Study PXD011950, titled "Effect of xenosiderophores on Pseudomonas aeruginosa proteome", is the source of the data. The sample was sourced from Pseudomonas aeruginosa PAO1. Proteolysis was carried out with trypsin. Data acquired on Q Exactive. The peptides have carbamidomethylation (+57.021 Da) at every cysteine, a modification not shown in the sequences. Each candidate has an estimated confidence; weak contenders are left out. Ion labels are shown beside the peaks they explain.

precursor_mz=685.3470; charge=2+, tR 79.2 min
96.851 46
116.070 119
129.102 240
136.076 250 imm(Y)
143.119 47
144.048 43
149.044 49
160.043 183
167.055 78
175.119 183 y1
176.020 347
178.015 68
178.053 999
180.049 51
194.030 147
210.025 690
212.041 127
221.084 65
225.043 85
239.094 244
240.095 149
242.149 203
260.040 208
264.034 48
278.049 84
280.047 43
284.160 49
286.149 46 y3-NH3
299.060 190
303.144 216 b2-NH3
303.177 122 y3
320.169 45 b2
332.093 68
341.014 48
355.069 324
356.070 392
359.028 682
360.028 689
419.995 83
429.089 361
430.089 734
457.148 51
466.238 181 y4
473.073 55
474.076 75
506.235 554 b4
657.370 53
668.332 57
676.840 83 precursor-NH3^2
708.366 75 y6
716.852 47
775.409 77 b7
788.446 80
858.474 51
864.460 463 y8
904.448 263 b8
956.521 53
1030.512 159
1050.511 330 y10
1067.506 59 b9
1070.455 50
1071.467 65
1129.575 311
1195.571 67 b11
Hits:
1. YRADGVIEYAGR: 0.99
Molecular formula: C60H92N18O19
Theoretical neutral mass: 1368.6786 Da
Mass error: +0.6 ppm
Intensity explained: 25%
Protein match: Probable non-ribosomal peptide synthetase (PA2402, Q9I179)
Species: Pseudomonas aeruginosa
Precursor neutral mass: 1368.679 Da